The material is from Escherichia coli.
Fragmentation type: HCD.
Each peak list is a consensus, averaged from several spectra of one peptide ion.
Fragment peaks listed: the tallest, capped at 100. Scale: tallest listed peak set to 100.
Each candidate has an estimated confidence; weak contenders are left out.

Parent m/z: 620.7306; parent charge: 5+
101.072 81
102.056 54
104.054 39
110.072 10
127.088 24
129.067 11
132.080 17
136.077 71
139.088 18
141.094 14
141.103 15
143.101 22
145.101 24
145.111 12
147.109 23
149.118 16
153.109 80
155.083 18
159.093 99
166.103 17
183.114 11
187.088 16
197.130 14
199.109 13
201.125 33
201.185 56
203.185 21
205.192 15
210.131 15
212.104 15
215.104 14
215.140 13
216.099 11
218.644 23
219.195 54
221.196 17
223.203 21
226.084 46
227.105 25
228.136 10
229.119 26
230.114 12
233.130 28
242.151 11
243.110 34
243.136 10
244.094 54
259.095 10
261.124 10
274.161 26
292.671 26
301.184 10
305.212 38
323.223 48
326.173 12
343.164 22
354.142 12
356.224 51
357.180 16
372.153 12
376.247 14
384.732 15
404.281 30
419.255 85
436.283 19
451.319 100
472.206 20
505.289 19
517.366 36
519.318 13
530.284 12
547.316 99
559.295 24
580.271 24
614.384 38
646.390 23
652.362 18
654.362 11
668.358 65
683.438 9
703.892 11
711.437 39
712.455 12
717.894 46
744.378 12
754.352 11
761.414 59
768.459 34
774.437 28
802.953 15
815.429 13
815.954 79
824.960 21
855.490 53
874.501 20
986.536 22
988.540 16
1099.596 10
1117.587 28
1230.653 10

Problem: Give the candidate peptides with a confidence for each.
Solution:
  [iTRAQ8plex]-NQVDINEIQTAVENQLMSGPYK[iTRAQ8plex]	0.99

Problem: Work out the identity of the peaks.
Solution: 451.32 is y1 | 547.32 is b2 | 419.26 is b1 | 101.07 is imm. Q | 136.08 is imm. Y | 761.41 is b4 | 102.06 is imm. E | 855.49 is y5 | 356.22 is y3^2+ | 104.05 is imm. M | 711.44 is y3 | 305.21 is whole tag | 614.38 is y2 | 768.46 is y4 | 1117.59 is b7 | 646.39 is b3 | 986.54 is y6 | 343.16 is internal QVD | 874.50 is b5 | 472.21 is internal DINE | 988.54 is b6 | 357.18 is internal INE | 384.73 is y4^2+ | 519.32 is a2 | 744.38 is b4-17 | 530.28 is b2-17 | 372.15 is internal ENQ | 354.14 is internal ENQ-18 | 1230.65 is b8 | 1099.60 is y7

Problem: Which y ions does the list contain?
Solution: y1, y2, y3, y4, y5, y6 and y7.

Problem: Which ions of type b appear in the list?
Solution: b1, b2, b3, b4, b5, b6, b7 and b8.

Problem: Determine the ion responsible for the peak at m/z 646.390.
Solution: The annotation at m/z 646.390 is b3, which stands for the first 3 residues (NQV), charge 1+.